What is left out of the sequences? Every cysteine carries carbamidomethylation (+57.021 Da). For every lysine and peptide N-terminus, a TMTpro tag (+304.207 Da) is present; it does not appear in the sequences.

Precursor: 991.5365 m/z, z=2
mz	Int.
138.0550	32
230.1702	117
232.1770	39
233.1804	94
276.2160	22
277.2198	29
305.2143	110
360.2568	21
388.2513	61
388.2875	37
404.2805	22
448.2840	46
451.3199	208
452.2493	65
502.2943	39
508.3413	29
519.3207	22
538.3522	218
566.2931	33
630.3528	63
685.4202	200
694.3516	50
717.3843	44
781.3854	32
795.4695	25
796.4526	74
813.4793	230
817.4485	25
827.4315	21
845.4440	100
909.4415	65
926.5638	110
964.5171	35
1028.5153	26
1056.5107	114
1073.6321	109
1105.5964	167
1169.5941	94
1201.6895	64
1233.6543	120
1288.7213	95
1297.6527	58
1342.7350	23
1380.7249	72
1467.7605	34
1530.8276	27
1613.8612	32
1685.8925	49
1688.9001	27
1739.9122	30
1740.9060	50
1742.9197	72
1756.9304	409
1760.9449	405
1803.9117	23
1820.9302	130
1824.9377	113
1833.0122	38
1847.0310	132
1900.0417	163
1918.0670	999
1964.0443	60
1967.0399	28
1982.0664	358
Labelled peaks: y1 451.3199, y2 538.3522, y3 685.4202, y4 813.4793, y5 926.5638, y6 1073.6321, y7 1201.6895, y8 1288.7213, y10 1530.8276, b1 452.2493, b2 566.2931, b3 694.3516, b4 781.3854, b5 909.4415, b6 1056.5107, b7 1169.5941, b8 1297.6527, y4-H2O 795.4695, y4-NH3 796.4526, b2-CH4SO 502.2943, b3-CH4SO 630.3528, b4-CH4SO 717.3843, b5-CH4SO 845.4440, b7-CH4SO 1105.5964, b8-CH4SO 1233.6543, b9-CH4SO 1380.7249, b10-CH4SO 1467.7605, a6 1028.5153, p 1982.0664, cleaved tag 305.2143
Top candidate: M(ox)NQSQFIQFSK
Chance of being right: 0.99
Modifications: oxidation on M1 | Calculated mass: 1981.0588 Da | Error: -0.2 ppm | Share of listed intensity explained: 47% | Bonds covered: 10 of 10 | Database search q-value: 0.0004 | Source protein: TBC1 domain family member 8B (TBC1D8B, A0A9F2NIN8) | Position in protein: 889-899 | Neutral mass: 1981.058 Da | Stretches of unproven order: none

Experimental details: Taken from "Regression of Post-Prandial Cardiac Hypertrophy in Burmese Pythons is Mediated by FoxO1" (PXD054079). The sample comes from Python bivittatus. Recorded for this sample: material: heart ventricle tissue; mixed: pooled feeding timepoints (TMT multiplex). Proteolysis: trypsin. The instrument in this experiment was Q Exactive HF-X. Processing: isotope clusters collapsed and converted to charge 1; other peaks left as measured.